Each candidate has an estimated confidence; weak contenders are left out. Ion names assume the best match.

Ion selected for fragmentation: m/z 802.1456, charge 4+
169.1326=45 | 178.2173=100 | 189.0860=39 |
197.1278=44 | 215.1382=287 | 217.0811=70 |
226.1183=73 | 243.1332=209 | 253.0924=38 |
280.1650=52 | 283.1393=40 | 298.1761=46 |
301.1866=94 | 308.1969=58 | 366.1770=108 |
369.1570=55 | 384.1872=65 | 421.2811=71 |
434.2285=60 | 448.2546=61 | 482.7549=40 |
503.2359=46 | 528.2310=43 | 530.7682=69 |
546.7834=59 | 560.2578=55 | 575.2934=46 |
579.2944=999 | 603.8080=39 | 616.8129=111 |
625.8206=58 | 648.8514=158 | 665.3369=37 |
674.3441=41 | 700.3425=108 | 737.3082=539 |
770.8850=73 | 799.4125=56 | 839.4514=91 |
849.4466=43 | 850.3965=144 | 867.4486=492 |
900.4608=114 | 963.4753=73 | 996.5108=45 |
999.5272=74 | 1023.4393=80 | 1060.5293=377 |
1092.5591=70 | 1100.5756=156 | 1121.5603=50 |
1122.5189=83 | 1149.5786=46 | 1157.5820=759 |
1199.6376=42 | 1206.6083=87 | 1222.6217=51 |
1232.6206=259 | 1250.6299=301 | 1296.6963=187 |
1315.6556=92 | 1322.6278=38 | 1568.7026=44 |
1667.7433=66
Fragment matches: 301.1866 is y3 +PGK, 448.2546 is y4 +F, 700.3425 is y6 +HD, 799.4125 is y7 +V, 900.4608 is y8 +T, 999.5272 is y9 +V, 1100.5756 is y10 +T, 1199.6376 is y11 +V, 1296.6963 is y12 +P, 648.8514 is y12++, 243.1332 is b2 +LE, 1250.6299 is y24-NH3++, 215.1382 is a2, 280.1650 is int. PVT-H2O, 298.1761 is int. PVT
What it could be:
#1 LESEETVVLEAHDAN(deam)GDVPVTVTVHDFPGK 0.65

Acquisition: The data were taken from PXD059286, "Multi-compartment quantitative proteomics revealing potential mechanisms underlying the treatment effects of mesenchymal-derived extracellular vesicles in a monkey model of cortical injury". The sample originates from Macaca mulatta. Sample conditions: material: depleted plasma; health: cortical injury of primary motor cortex; time: 14 days after injury (before second infusion). The protein sample was treated with trypsin for digestion. Mass spectrometer Orbitrap Fusion Lumos, fragmentation HCD.